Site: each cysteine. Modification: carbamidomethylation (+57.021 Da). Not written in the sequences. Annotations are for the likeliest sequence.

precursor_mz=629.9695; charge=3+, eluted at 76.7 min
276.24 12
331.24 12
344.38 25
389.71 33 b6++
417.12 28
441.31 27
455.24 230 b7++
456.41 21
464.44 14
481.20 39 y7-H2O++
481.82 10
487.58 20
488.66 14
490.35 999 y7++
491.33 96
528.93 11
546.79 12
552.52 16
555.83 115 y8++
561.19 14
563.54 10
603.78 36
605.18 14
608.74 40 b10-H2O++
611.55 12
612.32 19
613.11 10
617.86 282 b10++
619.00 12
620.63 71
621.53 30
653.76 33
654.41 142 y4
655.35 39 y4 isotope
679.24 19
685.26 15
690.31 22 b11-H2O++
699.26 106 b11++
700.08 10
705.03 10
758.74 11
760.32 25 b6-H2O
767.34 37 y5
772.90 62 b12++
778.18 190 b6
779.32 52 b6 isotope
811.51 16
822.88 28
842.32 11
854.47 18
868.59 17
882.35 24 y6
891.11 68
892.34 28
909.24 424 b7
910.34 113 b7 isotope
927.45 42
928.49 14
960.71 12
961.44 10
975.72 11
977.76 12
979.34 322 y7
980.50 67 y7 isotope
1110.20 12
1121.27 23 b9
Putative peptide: EHPWEVMPDLYFYR(+6)
How sure: secure
Elemental formula: C84[13C]6H120N20O23S
Theoretical neutral mass: 1886.8757 Da
Error: +5.8 ppm
Bond coverage: 7 of 13
From protein: Small ribosomal subunit protein uS2 (Rpsa, P14206)
Protein positions: 192-205
Species: Mus musculus
Neutral mass: 1886.887 Da

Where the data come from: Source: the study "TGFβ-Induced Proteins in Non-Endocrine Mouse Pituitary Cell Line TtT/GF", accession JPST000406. Species: Mus musculus. Protein digestion was performed with trypsin. Tandem mass spectra were obtained on LTQ Orbitrap. Fragment tolerance: 0.5 m/z.